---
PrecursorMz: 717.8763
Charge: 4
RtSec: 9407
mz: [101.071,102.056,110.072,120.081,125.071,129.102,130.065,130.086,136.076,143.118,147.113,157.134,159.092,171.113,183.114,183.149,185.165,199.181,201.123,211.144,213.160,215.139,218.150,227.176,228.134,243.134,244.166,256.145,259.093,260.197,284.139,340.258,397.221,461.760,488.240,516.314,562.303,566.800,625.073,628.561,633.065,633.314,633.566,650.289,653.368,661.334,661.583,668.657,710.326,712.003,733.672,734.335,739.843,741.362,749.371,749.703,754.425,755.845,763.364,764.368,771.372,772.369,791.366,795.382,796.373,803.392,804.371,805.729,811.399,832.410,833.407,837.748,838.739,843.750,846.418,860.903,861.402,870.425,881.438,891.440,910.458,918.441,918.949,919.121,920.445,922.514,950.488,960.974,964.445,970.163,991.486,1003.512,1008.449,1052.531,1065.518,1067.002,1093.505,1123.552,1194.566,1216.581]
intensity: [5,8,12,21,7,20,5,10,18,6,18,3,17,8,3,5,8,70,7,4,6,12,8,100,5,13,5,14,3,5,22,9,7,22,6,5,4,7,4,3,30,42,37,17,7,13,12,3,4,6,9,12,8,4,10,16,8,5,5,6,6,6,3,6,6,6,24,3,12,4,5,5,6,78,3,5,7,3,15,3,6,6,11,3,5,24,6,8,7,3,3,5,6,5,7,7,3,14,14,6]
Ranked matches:
1) LLLPWLEARIHEGC(+57.02)EEPATHNALAK	firm, 99%
PTMs: carbamidomethylation on C14
Precursor error: +0.3 ppm
Matched intensity: 64%
Species: Homo sapiens
Observed mass: 2867.476 Da
Order not shown by the fragments: A8-E16, P17-A18, N21-L23
What each peak is:
102.056  E immonium
110.072  H immonium
129.102  y1-H2O
130.086  y1-NH3
147.113  y1
159.092  W immonium
183.149  internal-LP-CO
199.181  a2
201.123  y2-NH3
211.144  internal-LP
215.139  internal-LE-CO
218.150  y2
227.176  b2
243.134  internal-LE
256.145  internal-PW-CO
259.093  internal-EE
284.139  internal-PW
340.258  b3
397.221  internal-LPW
461.760  y9++
516.314  y5
633.065  y22++++
633.314  y22++++ isotope
633.566  y22++++ 2nd isotope
653.368  y6
661.334  y23++++
661.583  y23++++ isotope
668.657  y18+++
749.371  y20+++
749.703  y20+++ isotope
754.425  y7
811.399  y21+++
843.750  y22+++
881.438  y23+++
919.121  y24+++
922.514  y9
1067.002  y19++
1123.552  y20++
1216.581  y21++

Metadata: The analysed material came from Homo sapiens. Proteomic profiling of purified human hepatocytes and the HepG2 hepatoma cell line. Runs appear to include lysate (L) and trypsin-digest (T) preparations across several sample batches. Sample details: method: Q Exactive, LC-MS/MS. Digestion was done with trypsin. Frag. method: HCD.